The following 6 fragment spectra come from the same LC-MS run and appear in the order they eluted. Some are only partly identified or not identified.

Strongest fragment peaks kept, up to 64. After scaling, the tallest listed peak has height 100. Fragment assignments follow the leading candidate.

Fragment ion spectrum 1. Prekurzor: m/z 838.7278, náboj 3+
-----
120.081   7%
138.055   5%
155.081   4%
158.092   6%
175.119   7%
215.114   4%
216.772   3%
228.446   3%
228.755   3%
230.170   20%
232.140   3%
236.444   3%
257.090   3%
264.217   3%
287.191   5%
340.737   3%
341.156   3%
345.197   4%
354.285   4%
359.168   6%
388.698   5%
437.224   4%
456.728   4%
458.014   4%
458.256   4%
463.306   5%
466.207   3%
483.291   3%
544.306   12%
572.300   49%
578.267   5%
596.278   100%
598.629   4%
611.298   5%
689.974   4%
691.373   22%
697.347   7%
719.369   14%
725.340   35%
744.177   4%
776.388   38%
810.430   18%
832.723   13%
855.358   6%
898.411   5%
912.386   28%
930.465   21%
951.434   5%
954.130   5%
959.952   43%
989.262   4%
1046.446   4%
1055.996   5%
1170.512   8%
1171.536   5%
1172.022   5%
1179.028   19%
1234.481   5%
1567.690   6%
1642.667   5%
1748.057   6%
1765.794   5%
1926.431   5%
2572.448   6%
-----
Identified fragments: 596.28: y(6) | 572.30: b(5) | 959.95: b(19)++ | 776.39: b(7) | 912.39: y(10) | 691.37: a(6) | 930.47: b(9) | 230.17: cleaved tag | 719.37: b(6) | 832.72: p-H2O+++ | 544.31: a(5) | 120.08: immonium F | 175.12: y(1) | 1567.69: y(16)-NH3 | 359.17: y(4)-NH3 | 158.09: y(1)-NH3 | 855.36: y(9) | 951.43: b(19)-NH3++ | 578.27: y(6)-H2O | 287.19: b(1) | 898.41: y(19)++ | 155.08: int. GP | 215.11: y(2)-NH3 | 458.26: b(4) | 232.14: y(2)
Peptide candidates:
1) [+229.1629]-GGGGNFGPGPGSNFR[+14.0157]GGSDGYGSGR | 35%
Neutral mass: 2513.162 Da

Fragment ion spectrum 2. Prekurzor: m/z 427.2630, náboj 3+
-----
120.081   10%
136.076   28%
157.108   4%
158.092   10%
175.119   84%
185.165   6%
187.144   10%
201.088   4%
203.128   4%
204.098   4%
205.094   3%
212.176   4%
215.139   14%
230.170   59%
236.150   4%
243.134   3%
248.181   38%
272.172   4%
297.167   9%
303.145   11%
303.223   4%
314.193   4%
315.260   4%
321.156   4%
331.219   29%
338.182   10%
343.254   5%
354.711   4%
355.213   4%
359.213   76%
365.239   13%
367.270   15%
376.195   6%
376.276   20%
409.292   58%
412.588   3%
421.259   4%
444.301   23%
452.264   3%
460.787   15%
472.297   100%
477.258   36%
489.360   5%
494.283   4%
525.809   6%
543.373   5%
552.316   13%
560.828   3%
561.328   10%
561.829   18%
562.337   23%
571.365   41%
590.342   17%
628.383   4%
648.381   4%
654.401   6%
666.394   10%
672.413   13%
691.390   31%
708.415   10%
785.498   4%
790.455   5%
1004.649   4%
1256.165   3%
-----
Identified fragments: 472.30: b(2) | 175.12: y(1) | 359.21: b(1) | 230.17: cleaved tag | 571.37: b(3) | 477.26: y(3)-NH3 | 691.39: y(5)-NH3 | 331.22: y(2) | 136.08: immonium Y | 444.30: a(2) | 590.34: y(4)-NH3 | 460.79: y(7)++ | 215.14: int. TL | 672.41: b(4) | 708.42: y(5) | 158.09: y(1)-NH3 | 187.14: int. TL-CO | 654.40: b(4)-H2O | 790.46: y(6)-NH3 | 543.37: a(3) | 494.28: y(3) | 157.11: y(1)-H2O | 314.19: y(2)-NH3 | 355.21: y(5)++ 13C | 785.50: b(5) | 354.71: y(5)++
Peptide candidates:
1) [+229.1629]-ELVTLYRR at M+1 | 99%
Formula: C55[13C]4H100N15[15N]O15 | From protein: Pleckstrin homology domain-containing family O member 2 (PLEKHO2, Q8TD55) | Neutral mass: 1278.767 Da (M+1 peak)

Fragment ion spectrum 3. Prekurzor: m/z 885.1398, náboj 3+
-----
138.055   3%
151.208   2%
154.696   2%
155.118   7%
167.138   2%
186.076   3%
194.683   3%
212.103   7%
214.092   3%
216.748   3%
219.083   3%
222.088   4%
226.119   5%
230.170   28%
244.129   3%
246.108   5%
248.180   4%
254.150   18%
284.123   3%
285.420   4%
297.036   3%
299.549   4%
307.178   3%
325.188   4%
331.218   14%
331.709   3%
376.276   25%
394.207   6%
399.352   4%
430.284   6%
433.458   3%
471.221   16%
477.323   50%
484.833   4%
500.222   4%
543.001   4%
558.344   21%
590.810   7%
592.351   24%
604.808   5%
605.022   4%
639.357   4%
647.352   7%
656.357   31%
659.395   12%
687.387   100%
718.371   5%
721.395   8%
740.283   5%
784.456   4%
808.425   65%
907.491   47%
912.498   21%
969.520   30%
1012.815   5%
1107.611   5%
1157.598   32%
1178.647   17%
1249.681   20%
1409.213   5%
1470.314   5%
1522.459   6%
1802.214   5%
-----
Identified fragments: 687.39: b(4) | 808.43: y(5) | 477.32: y(2) | 907.49: y(6) | 969.52: b(7) | 230.17: cleaved tag | 376.28: y(1) | 592.35: y(3) | 558.34: b(3) | 912.50: b(6) | 1249.68: y(10) | 1178.65: y(9) | 331.22: b(1) | 659.40: a(4) | 721.40: y(4) | 430.28: b(2) | 1107.61: y(8) | 226.12: int. PQ
Peptide candidates:
1) [+229.1629]-TVQEPQGSM[+15.9949]SIAASLVSEDTK[+229.1629] at M+1 | 90%
Formula: C106[13C]8H192N26[15N]2O41S | From protein: RAB11-binding protein RELCH (RELCH, Q9P260) | Neutral mass: 2652.398 Da (M+1 peak)

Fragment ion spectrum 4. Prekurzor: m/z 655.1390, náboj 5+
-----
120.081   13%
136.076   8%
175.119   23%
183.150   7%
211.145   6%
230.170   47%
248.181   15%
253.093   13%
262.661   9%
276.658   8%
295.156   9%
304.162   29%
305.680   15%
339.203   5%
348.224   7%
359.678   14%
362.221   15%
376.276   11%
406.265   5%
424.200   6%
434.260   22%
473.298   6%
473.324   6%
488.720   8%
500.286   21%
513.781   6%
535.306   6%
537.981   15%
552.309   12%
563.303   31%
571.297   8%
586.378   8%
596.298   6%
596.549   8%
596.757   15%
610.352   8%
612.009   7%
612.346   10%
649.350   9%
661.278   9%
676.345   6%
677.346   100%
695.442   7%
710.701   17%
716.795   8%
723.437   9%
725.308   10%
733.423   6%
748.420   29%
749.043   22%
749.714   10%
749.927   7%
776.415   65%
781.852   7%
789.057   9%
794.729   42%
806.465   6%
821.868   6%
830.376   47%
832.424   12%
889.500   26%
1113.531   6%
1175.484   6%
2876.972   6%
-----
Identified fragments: 677.35: b(4) | 776.42: b(5) | 230.17: cleaved tag | 830.38: y(13)++ | 794.73: y(17)+++ | 563.30: b(3) | 304.16: y(2) | 748.42: a(5) | 889.50: b(6) | 175.12: y(1) | 434.26: b(2) | 749.04: y(16)+++ | 500.29: b(9)+++ | 710.70: y(15)+++ | 537.98: b(10)+++ | 596.76: y(9)++ | 359.68: y(5)++ | 120.08: immonium F | 253.09: int. HD | 832.42: y(18)+++ | 725.31: y(11)++ | 723.44: int. IHDK[+229.1629] | 661.28: y(10)++ | 295.16: y(4)++ | 649.35: a(4) | 488.72: y(7)++ | 610.35: int. HDK[+229.1629] | 716.80: y(11)-NH3++ | 571.30: b(8)++ | 586.38: int. DK[+229.1629]L | 781.85: y(12)++ | 183.15: int. LP-CO | 749.93: b(9)++ | 806.47: b(10)++ | 1175.48: y(9)-NH3 | 821.87: y(13)-NH3++ | 535.31: a(3) | 211.15: int. LP | 513.78: b(7)++ | 424.20: y(6)++ | 339.20: int. PLQ | 406.27: a(2)
Peptide candidates:
1) [+229.1629]-GFENVIHDK[+229.1629]LPLQESEEEEREER at M+1 | 99%
Formula: C135[13C]8H226N36[15N]2O49 | From protein: Nuclear autoantigen Sp-100 (SP100, P23497) | Neutral mass: 3270.659 Da (M+1 peak)

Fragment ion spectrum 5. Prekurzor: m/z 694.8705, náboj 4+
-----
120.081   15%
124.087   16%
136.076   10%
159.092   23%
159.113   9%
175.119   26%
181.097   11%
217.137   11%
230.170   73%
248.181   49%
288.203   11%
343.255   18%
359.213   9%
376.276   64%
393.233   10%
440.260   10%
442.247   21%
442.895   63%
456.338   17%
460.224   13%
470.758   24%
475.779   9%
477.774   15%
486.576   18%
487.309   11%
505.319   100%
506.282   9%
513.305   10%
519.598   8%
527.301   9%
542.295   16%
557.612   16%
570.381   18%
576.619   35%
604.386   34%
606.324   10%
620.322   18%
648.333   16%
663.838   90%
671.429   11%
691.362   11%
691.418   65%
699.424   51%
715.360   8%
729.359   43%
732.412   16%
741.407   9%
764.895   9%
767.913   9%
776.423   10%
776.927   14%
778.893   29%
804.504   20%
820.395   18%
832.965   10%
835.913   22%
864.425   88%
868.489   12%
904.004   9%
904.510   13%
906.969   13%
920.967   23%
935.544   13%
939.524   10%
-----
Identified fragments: 505.32: y(2) | 663.84: b(7)++ | 864.43: b(11)++ | 230.17: cleaved tag | 691.42: y(4) | 376.28: y(1) | 442.90: b(7)+++ | 729.36: b(8)++ | 576.62: b(11)+++ | 604.39: y(3) | 778.89: b(9)++ | 920.97: b(12)++ | 835.91: b(10)++ | 804.50: y(5) | 486.58: b(8)+++ | 557.61: b(10)+++ | 542.30: b(5)++ | 477.77: b(4)++ | 460.22: b(2) | 935.54: y(6) | 487.31: y(2)-H2O | 606.32: b(6)++ | 519.60: b(9)+++
Peptide candidates:
1) [+229.1629]-DDK[+229.1629]HEQDMVNGIMLSVEK[+229.1629] at M+1 | 99%
Formula: C110[13C]12H202N27[15N]3O38S2 | From protein: Apolipoprotein B-100 (APOB, P04114) | Neutral mass: 2775.453 Da (M+1 peak)

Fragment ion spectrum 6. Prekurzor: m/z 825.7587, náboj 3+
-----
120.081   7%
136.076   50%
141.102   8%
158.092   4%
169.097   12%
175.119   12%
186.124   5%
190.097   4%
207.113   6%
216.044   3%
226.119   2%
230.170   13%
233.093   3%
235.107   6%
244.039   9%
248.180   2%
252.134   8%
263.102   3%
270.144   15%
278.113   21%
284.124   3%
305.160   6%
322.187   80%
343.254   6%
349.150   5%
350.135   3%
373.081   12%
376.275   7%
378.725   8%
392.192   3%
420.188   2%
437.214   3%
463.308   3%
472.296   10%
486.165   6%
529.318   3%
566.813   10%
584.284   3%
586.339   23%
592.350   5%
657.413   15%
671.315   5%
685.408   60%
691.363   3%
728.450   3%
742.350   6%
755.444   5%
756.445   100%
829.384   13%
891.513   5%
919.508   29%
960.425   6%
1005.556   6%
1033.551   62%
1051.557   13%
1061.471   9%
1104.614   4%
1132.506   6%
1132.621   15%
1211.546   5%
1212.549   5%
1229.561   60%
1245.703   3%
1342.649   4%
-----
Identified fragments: 756.45: b(6) | 322.19: y(2) | 1033.55: b(8) | 685.41: b(5) | 1229.56: y(11) | 136.08: immonium Y | 919.51: b(7) | 586.34: b(4) | 278.11: int. YN | 1132.62: b(9) | 657.41: a(5) | 270.14: int. PAT | 230.17: cleaved tag | 829.38: y(7) | 169.10: int. PA | 175.12: y(1) | 472.30: b(2) | 1061.47: y(9) | 141.10: int. PA-CO | 252.13: int. PAT-H2O | 120.08: immonium F | 207.11: int. AY-CO | 343.25: b(1) | 1005.56: a(8) | 235.11: int. AY | 305.16: y(2)-NH3 | 960.43: y(8) | 742.35: y(6) | 1132.51: y(10) | 1212.55: y(11)-H2O 13C | 349.15: int. AYN | 671.32: y(5) | 891.51: a(7) | 1211.55: y(11)-H2O | 1342.65: y(12) | 158.09: y(1)-NH3 | 1245.70: b(10) | 728.45: a(6) | 529.32: b(3) | 263.10: int. FD | 233.09: int. TM | 350.14: int. SFD | 437.21: y(3) | 584.28: y(4) | 420.19: y(3)-NH3
Peptide candidates:
1) [+229.1629]-LEGGVAYNVIPATMSASFDFR at M+1 | 99%
Formula: C109[13C]4H173N26[15N]O33S | From protein: Aminoacylase-1 (ACY1, Q03154) | Neutral mass: 2474.254 Da (M+1 peak)

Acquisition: The sample was sourced from Homo sapiens. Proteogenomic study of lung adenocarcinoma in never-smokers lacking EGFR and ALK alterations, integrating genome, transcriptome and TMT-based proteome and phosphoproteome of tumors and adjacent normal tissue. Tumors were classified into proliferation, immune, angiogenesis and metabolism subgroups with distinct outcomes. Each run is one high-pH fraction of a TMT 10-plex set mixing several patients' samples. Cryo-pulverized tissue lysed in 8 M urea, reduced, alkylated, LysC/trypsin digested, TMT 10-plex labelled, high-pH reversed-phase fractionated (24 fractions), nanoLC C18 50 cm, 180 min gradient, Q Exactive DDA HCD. The sample: material: lung tissue; clinical group: never-smoker lung adenocarcinoma without EGFR or ALK alteration; extract: tryptic peptides, high-pH reversed-phase fraction, global proteome; fraction: 9. Proteins were cut into peptides with trypsin. These are HCD spectra acquired on Q Exactive.